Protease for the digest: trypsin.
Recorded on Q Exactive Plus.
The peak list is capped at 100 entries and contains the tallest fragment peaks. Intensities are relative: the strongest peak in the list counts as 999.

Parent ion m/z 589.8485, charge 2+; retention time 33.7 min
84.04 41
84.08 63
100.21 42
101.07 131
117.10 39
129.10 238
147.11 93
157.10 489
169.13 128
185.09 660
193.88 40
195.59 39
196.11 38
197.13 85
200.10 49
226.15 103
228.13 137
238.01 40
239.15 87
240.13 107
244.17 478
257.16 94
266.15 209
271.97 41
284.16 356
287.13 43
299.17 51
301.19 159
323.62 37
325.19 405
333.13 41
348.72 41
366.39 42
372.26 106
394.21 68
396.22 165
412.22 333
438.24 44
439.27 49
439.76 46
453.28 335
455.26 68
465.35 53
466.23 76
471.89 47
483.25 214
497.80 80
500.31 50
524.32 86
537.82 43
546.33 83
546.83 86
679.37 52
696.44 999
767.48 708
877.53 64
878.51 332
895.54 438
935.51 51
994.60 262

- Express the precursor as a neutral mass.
  It is 1177.682 Da, since (m/z − 1.00728) × 2 gives that value.

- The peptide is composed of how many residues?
  Its length is 11 residues.

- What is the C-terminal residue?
  The residue is lysine (K).

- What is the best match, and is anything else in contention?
    SPVQAPVQKPK [99%]

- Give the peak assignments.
  y6 (696.44) | y7 (767.48) | b2 (185.09) | a2 (157.10) | y2 (244.17) | y8 (895.54) | internal-PVQ (325.19) | b3 (284.16) | internal-PVQK (453.28) | b4 (412.22) | y8-NH3 (878.51) | y9 (994.60) | y1-H2O (129.10) | b5 (483.25) | b3-H2O (266.15) | internal-PVQA (396.22) | internal-VQ (228.13) | Q immonium (101.07) | internal-PV-CO (169.13) | y3 (372.26) | y2-H2O (226.15) | internal-QK (257.16) | y1 (147.11) | y10 2+ iso1 (546.83) | internal-PV (197.13) | y10 2+ (546.33) | y9 2+ (497.80) | b5-NH3 (466.23) | a5 (455.26) | b4-H2O (394.21) | K-NH3 immonium (84.08) | b7 (679.37) | internal-VQA (299.17) | internal-QA (200.10) | y8-NH3 2+ (439.76) | y10-NH3 2+ (537.82) | y6 2+ (348.72) | Q-NH3 immonium (84.04)

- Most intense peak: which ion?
  The peak at m/z 696.44 is assigned to y6, which represents the last 6 residues (PVQKPK), charge 1+.

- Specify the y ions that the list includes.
  y1, y2, y3, y6, y7, y8, y9 and y10.